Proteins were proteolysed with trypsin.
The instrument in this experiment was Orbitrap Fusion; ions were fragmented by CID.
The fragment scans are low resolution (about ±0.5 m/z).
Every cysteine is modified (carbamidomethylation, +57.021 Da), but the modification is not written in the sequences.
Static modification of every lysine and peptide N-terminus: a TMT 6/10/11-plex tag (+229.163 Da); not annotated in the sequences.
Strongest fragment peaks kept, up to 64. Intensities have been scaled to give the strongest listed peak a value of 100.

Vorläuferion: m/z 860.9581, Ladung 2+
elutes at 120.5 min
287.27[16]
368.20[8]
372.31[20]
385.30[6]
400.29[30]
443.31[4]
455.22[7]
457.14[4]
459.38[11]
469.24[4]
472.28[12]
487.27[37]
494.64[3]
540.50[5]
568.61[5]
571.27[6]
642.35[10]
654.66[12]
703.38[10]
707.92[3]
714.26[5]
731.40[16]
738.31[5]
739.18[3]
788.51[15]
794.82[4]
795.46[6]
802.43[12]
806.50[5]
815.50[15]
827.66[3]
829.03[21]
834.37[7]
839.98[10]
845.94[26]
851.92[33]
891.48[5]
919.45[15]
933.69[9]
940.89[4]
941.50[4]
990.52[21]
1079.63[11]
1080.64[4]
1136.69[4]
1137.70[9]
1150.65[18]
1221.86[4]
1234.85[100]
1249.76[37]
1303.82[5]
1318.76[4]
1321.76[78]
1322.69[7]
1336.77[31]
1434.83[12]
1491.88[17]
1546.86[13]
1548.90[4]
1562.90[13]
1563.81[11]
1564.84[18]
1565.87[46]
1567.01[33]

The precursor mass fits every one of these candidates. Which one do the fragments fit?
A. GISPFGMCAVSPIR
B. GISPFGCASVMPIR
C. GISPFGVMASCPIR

Candidate A, GISPFGMCAVSPIR.

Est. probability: 99%
Peak identities:
b1	287.27
y3-NH3	368.20
a2	372.31
y3	385.30
b2	400.29
y4-NH3	455.22
a3	459.38
b3-H2O	469.24
y4	472.28
b3	487.27
y5	571.27
y6	642.35
a5	703.38
b5	731.40
b6	788.51
y7	802.43
parent-H2O^2	851.92
a7	891.48
b7	919.45
y8	933.69
y9	990.52
b8	1079.63
b8 M+1	1080.64
y10	1137.70
b9	1150.65
y11	1234.85
b10	1249.76
y12-H2O	1303.82
b11-H2O	1318.76
y12	1321.76
y12 M+1	1322.69
b11	1336.77
y13	1434.83
b13	1546.86